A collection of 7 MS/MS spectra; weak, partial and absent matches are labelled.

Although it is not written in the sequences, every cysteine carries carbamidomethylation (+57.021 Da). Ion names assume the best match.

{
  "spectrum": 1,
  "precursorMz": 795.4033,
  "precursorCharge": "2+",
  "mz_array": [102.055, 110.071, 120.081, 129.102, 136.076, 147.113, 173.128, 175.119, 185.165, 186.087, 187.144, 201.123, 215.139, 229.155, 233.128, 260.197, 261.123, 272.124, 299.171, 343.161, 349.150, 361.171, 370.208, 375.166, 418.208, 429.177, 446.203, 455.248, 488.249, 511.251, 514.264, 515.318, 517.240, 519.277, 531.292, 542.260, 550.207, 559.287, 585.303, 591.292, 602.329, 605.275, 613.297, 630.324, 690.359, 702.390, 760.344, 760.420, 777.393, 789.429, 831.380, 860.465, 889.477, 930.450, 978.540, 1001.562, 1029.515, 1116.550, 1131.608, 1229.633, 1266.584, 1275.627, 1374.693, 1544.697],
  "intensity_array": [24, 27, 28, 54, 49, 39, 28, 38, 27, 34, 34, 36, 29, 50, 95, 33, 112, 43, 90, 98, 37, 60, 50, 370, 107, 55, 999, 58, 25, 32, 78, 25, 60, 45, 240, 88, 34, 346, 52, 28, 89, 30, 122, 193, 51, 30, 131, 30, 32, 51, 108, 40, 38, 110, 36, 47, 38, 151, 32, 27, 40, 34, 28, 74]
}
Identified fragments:
ion	m/z
H immonium	110.071
Y immonium	136.076
b3-18	272.124
b4-18	343.161
b4	361.171
y4	550.207
y6	760.344
y7	831.380
y8	930.450
y9	1029.515
y10	1116.550
y11	1229.633
Putative peptide: STTAISVVAPICYAH (near certain, 99%)
Modifications: only the fixed ones; Bond coverage: 7 of 14; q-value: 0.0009; Cleavage: one end was not made by the enzyme

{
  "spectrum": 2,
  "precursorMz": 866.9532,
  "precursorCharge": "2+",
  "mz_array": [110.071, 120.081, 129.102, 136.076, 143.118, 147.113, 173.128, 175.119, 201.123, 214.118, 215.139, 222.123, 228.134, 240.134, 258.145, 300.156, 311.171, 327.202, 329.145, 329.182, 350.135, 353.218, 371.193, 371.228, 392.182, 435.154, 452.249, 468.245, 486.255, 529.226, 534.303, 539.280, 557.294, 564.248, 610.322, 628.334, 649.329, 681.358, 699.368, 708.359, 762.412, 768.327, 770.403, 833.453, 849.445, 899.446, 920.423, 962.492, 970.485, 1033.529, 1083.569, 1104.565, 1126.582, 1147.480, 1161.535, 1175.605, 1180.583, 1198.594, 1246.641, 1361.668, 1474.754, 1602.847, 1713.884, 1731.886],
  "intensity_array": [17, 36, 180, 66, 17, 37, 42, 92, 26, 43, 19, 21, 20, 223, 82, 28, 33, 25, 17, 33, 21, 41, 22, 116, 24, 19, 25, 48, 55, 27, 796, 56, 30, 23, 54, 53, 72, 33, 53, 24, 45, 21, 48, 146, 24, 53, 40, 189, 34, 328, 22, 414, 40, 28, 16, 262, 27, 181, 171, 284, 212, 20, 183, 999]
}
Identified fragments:
ion	m/z
Y immonium	136.076
y1	175.119
int(AAA)	214.118
b2-18	240.134
b2	258.145
int(IDA)	300.156
int(DAAA)	329.145
b3-18	353.218
int(IDAA)	371.193
b3	371.228
b4-18	468.245
b4	486.255
y4	534.303
b5-18	539.280
b5	557.294
b6-18	610.322
b6	628.334
y5	649.329
b7-18	681.358
b7	699.368
y6	762.412
b8	770.403
y7	833.453
b9	899.446
y8	962.492
b10	970.485
y9	1033.529
b11	1083.569
y10	1104.565
y11	1175.605
b12-18	1180.583
b12	1198.594
y12	1246.641
y13	1361.668
y14	1474.754
y15	1602.847
precursor	1731.886
Putative peptide: EKIDAAAAEALDPYVR selected as M+1 (near certain, 99%)
Modifications: none; Bond coverage: 13 of 15; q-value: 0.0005

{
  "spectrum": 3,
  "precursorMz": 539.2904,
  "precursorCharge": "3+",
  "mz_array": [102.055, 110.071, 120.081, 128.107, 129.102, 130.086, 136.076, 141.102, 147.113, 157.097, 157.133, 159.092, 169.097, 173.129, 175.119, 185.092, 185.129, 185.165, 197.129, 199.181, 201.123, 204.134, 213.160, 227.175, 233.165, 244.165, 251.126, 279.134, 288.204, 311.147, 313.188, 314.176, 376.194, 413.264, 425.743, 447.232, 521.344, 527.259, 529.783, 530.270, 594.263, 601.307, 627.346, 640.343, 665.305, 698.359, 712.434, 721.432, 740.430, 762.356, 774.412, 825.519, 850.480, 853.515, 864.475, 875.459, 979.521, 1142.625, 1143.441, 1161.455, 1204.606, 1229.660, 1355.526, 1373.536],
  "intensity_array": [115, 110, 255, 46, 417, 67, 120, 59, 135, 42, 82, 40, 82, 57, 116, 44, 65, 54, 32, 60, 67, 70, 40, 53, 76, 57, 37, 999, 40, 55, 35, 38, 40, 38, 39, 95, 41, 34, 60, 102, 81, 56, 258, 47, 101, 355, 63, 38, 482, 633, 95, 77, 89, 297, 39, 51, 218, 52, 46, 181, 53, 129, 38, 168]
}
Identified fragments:
ion	m/z
E immonium	102.055
y1	175.119
a2	199.181
b2	227.175
b5^2	314.176
y3	376.194
y4	447.232
y5-64	530.270
y5	594.263
y6-64	601.307
b5	627.346
y6	665.305
y7-64	698.359
a6	712.434
b6	740.430
y7	762.356
a7	825.519
b7	853.515
Putative peptide: LLREDILPAM[Oxidation]ASNR selected as M+1 (very likely, 90%)
Modifications: oxidation on M10; Bond coverage: 9 of 13; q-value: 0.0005

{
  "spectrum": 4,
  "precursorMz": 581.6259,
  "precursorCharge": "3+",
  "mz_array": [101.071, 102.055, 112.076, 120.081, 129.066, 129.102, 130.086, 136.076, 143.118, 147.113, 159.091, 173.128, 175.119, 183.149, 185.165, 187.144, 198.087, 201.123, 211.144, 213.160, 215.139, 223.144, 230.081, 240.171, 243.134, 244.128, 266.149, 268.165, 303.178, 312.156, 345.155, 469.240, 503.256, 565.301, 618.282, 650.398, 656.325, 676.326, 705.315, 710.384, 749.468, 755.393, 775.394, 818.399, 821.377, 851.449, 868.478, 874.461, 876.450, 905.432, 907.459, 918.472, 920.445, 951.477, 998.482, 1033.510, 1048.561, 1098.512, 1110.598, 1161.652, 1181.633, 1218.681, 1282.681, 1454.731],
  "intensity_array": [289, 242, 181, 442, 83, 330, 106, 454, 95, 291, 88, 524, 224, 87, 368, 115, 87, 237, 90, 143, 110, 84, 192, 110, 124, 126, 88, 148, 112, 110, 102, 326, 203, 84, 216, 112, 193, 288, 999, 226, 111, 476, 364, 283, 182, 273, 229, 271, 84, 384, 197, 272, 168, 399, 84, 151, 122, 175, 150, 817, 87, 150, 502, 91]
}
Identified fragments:
ion	m/z
Q immonium	101.071
E immonium	102.055
y1	175.119
a2	240.171
b2	268.165
y2	303.178
b4	469.240
y4	503.256
b5-17	565.301
y5	618.282
y6	705.315
b6	710.384
y7	818.399
y8	905.432
b8-18	907.459
Putative peptide: [Delta:H(2)C(2)]-QISNLQQSISDAEQR (likely, 70%)

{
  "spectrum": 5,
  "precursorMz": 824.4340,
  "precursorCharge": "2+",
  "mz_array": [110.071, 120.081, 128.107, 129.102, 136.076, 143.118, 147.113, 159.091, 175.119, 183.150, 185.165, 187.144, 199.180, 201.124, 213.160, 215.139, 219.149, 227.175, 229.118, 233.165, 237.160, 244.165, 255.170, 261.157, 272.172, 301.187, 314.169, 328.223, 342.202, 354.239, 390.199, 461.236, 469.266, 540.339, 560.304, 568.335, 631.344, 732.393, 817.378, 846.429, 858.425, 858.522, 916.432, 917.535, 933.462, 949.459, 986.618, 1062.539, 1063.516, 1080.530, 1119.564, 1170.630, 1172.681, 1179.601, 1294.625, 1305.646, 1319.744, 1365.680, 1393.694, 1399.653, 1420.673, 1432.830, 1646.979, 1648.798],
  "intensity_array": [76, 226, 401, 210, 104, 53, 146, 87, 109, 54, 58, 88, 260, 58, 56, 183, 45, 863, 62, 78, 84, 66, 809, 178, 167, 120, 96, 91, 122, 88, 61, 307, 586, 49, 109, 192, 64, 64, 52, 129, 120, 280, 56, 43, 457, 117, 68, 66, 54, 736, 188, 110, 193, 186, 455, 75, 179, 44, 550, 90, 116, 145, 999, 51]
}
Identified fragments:
ion	m/z
F immonium	120.081
a1	128.107
y1-18	129.102
y1	147.113
a2	227.175
b2-18	237.160
b2	255.170
y2	261.157
int(VVD)	314.169
b3	354.239
y3	390.199
y4	461.236
b4	469.266
a5	540.339
y5	560.304
b5	568.335
y6	631.344
y7	732.393
y8	846.429
y9-17	916.432
y9	933.462
y10	1080.530
y11	1179.601
y12	1294.625
y13	1393.694
Putative peptide: [Acetyl]-LVVDVFSNTAVAENK (likely, 75%)

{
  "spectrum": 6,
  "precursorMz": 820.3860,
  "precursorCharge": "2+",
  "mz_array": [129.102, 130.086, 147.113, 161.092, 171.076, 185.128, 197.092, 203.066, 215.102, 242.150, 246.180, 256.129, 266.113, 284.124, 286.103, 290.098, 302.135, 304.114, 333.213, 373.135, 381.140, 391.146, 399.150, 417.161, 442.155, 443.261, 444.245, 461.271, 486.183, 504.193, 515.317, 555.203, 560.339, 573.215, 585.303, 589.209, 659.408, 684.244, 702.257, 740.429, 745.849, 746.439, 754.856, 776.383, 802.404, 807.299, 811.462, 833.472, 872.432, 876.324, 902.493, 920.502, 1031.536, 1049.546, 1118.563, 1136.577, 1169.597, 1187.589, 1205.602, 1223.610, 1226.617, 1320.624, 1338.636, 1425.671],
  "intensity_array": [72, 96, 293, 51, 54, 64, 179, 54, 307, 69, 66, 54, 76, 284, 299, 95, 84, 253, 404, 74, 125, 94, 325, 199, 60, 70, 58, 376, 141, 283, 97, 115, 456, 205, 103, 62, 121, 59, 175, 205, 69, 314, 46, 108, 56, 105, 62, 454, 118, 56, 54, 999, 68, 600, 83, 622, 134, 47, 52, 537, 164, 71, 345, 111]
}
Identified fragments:
ion	m/z
y1-18	129.102
y1-17	130.086
y1	147.113
b2-18	197.092
int(SD)	203.066
b2	215.102
y2	246.180
b3-18	284.124
int(TSD-18)	286.103
int(SDS)	290.098
b3	302.135
int(TSD)	304.114
y3	333.213
int(TSDS)	391.146
b4-18	399.150
b4	417.161
y4-18	443.261
y4-17	444.245
y4	461.271
b5-18	486.183
b5	504.193
y5	560.339
b6-18	573.215
y6	659.408
b7-18	702.257
y7	746.439
y15-18^2	754.856
b8	807.299
y8	833.472
b9-18	876.324
y9-18	902.493
y9	920.502
y10-18	1031.536
y10	1049.546
y11-18	1118.563
y11	1136.577
y12-18	1205.602
y12	1223.610
y13-18	1320.624
y13	1338.636
y14	1425.671
Putative peptide: [Acetyl]-ATSDSSESSSVVQSVK (very likely, 85%)
Modifications: acetylation on the N-terminus; Bond coverage: 14 of 15; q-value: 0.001

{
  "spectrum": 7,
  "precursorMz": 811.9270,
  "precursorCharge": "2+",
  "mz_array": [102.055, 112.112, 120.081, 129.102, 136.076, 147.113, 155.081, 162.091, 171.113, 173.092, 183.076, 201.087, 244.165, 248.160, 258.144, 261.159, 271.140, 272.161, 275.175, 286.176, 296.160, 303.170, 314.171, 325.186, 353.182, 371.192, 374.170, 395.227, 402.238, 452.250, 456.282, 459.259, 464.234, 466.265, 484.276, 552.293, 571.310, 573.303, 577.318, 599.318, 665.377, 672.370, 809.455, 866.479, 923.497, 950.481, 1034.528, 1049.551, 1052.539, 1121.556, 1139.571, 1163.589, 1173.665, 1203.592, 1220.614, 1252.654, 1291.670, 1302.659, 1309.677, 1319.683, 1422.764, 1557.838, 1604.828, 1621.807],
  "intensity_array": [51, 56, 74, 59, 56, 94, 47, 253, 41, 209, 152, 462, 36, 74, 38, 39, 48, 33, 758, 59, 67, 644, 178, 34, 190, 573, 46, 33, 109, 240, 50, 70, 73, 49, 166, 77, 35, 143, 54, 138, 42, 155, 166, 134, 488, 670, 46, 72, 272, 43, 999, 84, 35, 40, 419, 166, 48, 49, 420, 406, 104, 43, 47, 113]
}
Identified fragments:
ion	m/z
a1	102.055
F immonium	120.081
y1-18	129.102
y1	147.113
int(GP)	155.081
int(LG)	171.113
a2	173.092
b2-18	183.076
b2	201.087
y2	248.160
int(GLS)	258.144
int(LF)	261.159
a3	286.176
b3-18	296.160
b3	314.171
int(GGPL)	325.186
b4-18	353.182
b4	371.192
y3	395.227
y4	452.250
a5	456.282
b5-18	466.265
b5	484.276
b6	571.310
y5	599.318
y7	809.455
y8	866.479
y9	923.497
y10-18	1034.528
y10	1052.539
y11-18	1121.556
y11	1139.571
y12	1252.654
y13-18	1291.670
y13	1309.677
y14	1422.764
Putative peptide: [Acetyl]-SALGLSEGGPLFGFTK (likely, 70%)

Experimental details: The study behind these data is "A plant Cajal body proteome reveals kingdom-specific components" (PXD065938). The sample was sourced from Nicotiana benthamiana. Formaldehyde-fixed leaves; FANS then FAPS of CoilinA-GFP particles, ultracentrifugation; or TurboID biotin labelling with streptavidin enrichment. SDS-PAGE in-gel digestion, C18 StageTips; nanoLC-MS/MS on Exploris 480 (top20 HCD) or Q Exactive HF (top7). The peptides come from proteins digested with trypsin. Fragments with a clear isotope pattern were recalculated as singly charged ions.